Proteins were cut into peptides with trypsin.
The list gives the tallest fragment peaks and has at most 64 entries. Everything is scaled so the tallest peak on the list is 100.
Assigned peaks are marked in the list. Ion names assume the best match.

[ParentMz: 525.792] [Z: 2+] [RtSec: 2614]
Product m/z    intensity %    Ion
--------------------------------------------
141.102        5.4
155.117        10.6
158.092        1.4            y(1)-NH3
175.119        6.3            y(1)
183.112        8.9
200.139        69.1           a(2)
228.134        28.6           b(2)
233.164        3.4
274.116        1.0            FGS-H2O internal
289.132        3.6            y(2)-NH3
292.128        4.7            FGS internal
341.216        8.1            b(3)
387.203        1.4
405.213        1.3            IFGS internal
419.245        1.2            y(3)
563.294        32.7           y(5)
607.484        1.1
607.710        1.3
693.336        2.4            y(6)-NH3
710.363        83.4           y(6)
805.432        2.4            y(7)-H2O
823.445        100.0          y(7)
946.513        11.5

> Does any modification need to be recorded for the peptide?
Nope.

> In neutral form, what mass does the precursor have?
Taking the proton mass 1.00728 off the m/z and then multiplying by 2 gives 1049.569 Da.

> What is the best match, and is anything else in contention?
NIIFGSLMR (high, 99%)

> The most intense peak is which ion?
Peak at m/z 823.445, assigned y(7): the last 7 residues (IFGSLMR), charge 1+.

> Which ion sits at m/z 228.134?
What appears at m/z 228.134 is b(2), namely the first 2 residues (NI), charge 1+.

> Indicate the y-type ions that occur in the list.
y1, y3, y5, y6 and y7.